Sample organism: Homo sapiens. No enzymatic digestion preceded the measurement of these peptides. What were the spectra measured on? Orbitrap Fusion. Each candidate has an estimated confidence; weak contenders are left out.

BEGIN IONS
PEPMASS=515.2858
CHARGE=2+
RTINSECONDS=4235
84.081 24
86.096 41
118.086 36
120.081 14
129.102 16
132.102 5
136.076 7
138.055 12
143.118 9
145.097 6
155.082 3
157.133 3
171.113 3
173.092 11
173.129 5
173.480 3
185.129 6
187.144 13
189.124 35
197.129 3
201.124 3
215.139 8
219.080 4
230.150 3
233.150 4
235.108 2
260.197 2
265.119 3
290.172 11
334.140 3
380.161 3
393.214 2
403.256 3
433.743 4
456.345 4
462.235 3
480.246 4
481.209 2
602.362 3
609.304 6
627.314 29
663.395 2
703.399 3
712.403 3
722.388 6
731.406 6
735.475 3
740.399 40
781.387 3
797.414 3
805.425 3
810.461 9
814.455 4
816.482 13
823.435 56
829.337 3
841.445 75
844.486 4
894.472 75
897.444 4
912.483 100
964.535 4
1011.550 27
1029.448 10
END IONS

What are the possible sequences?
KTYSFLTAV
Confidence: 99%
Close rivals: none close

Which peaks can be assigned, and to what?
{"912.483": "b8", "894.472": "b8-H2O", "841.445": "b7", "823.435": "b7-H2O", "86.096": "L/I immonium", "740.399": "b6", "118.086": "y1", "189.124": "y2", "627.314": "b5", "84.081": "K-NH3 immonium", "120.081": "F immonium", "187.144": "int(LT-CO)", "290.172": "y3", "173.092": "int(TA)", "215.139": "int(LT)", "136.076": "Y immonium", "722.388": "b6-H2O", "609.304": "b5-H2O", "145.097": "int(TA-CO)", "480.246": "b4", "230.150": "b2", "171.113": "y2-H2O", "403.256": "y4", "197.129": "int(LT-H2O)", "462.235": "b4-H2O", "265.119": "int(TY)", "712.403": "a6", "155.082": "int(TA-H2O)", "393.214": "b3", "235.108": "int(SF)"}

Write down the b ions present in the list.
b2, b3, b4, b5, b6, b7 and b8.

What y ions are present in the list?
y1, y2, y3 and y4.

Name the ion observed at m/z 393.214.
The signal at m/z 393.214 corresponds to b3, namely the first 3 residues (KTY), charge 1+.